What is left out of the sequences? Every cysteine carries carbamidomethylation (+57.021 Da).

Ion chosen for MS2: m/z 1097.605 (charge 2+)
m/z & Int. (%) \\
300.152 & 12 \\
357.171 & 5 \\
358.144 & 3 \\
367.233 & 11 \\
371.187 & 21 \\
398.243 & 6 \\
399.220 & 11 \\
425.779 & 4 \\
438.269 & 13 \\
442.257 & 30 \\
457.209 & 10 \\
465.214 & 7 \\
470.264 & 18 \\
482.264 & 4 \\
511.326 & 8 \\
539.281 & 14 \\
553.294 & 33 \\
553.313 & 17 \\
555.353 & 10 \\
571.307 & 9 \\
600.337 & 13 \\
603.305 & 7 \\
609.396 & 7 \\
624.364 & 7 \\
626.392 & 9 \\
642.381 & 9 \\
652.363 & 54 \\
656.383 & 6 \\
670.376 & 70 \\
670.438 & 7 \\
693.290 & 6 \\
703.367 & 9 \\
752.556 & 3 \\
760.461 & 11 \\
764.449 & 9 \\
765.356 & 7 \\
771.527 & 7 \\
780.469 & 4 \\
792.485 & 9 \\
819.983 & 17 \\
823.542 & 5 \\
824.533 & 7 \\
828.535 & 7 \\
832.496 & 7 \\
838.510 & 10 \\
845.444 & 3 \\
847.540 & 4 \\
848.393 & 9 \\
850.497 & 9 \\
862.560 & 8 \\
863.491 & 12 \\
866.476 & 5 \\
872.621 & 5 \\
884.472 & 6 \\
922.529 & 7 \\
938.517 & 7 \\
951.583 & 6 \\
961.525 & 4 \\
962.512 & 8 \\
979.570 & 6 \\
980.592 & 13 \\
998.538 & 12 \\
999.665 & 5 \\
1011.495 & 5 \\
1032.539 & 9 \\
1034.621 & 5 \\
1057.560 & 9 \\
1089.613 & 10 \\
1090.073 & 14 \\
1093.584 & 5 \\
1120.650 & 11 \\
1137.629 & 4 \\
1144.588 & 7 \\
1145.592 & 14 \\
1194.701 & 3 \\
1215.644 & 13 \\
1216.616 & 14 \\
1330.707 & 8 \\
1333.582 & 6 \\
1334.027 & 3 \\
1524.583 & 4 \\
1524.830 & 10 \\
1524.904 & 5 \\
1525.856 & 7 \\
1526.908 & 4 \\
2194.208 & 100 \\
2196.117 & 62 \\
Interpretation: LADAVSIPVIASGGVAAVADIER
ID confidence: 90%
Modifications: none | Formula: C96H164N26O32 | Monoisotopic mass: 2193.2005 Da | Bond coverage: 9 of 22 | Protein match: 1-(5-phosphoribosyl)-5-[(5-phosphoribosylamino)methylideneamino] imidazole-4-carboxamide isomerase (hisA, Q9A230) | Organism: Caulobacter vibrioides | Precursor neutral mass: 2193.195 Da | Residues the ladder does not order: L1-D3, S6-I7, P8-V9, G13-V18, A19-R23
Peak identities: 300.152 b3 | 371.187 b4 | 399.220 internal-VADI | 470.264 b5 | 539.281 b6-H2O | 603.305 y5 | 642.381 a7 | 652.363 b7-H2O | 670.376 b7 | 866.476 b9 | 951.583 a10 | 979.570 b10 | 1032.539 y22-NH3²⁺ | 1057.560 y11 | 1137.629 b12 | 1144.588 y12 | 1215.644 y13 | 1524.830 y16

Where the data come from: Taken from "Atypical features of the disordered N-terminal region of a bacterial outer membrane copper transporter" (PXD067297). Sample origin: Caulobacter vibrioides NA1000. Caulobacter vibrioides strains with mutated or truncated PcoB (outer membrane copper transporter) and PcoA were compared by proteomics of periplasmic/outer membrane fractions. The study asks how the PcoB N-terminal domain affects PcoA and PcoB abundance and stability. Sample details: strain: NA1000; medium: PYE. The digest was prepared with trypsin. Instrument of acquisition: timsTOF Pro.